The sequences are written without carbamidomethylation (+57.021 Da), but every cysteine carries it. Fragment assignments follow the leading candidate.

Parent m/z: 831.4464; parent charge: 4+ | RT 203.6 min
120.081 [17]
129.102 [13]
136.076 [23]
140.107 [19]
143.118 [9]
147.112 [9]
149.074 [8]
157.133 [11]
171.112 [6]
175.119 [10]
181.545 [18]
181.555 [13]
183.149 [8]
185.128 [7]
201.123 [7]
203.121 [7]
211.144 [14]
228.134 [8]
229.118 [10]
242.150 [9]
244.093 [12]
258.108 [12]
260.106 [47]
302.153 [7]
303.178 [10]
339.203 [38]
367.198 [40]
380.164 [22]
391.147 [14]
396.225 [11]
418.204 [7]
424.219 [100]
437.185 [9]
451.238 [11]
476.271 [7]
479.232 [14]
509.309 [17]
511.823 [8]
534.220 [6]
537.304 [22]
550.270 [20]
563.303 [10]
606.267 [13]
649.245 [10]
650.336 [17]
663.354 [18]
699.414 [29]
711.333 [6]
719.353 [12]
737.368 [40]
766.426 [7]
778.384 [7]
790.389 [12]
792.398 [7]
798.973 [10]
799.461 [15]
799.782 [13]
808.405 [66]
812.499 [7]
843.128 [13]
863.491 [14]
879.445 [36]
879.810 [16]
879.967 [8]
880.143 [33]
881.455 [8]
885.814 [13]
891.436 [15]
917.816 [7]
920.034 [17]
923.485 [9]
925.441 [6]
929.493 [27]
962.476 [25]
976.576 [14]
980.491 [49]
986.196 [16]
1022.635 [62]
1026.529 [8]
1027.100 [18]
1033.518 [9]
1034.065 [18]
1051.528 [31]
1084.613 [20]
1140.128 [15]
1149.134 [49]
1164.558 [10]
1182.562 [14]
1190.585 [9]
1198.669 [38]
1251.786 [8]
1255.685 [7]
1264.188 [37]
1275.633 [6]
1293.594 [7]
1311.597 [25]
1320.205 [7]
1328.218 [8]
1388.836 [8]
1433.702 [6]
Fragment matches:
  175.119 y1 +R
  699.414 y6
  812.499 y7 +L
  1022.635 y9 +PL
  511.823 y9 2+
  1251.786 y11 +TK
  1388.836 y12 +H
  798.973 y14 2+ +HA
  863.491 y15 2+ +E
  920.034 y16 2+ +I
  976.576 y17 2+ +L
  1027.100 y18 2+ +T
  1084.613 y19 2+ +D
  1149.134 y20 2+ +E
  766.426 y20 3+
  1198.669 y21 2+ +V
  1264.188 y22 2+ +M
  843.128 y22 3+
  1328.218 y23 2+ +Q
  885.814 y23 3+
  929.493 y24 3+ +M
  986.196 y26 3+ +GI
  367.198 b4
  424.219 b5 +G
  537.304 b6 +I
  1140.128 y20-H2O 2+
  1255.685 y22-NH3 2+
  650.336 b7-H2O
  1190.585 b22-H2O 2+
  339.203 a4
  396.225 a5
  509.309 a6
  242.150 internal ALG
  302.153 internal GIM
  391.147 internal MQM
Possible sequences:
1. [-17.0265]-QAALGIMQMVEDTLIEHAHTKPLLPSQLVR | 99%
Mods: cyclisation to pyroglutamate on the N-terminus; Intensity explained: 43%; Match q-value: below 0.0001; Residues the ladder does not order: Q1-L4, H17-A18, T20-K21, P22-L23, P25-V29

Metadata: Species listed for the study: Escherichia coli and Homo sapiens. Sample details: strain: A549; material: cells; treatment: no fixation; dose: 1 mM labeling reagent; time: 30 min labeling; medium: Ham's F-12K with 10% FBS. Proteolytic enzyme: trypsin. Tandem mass spectra were obtained on Orbitrap Eclipse by means of HCD fragmentation.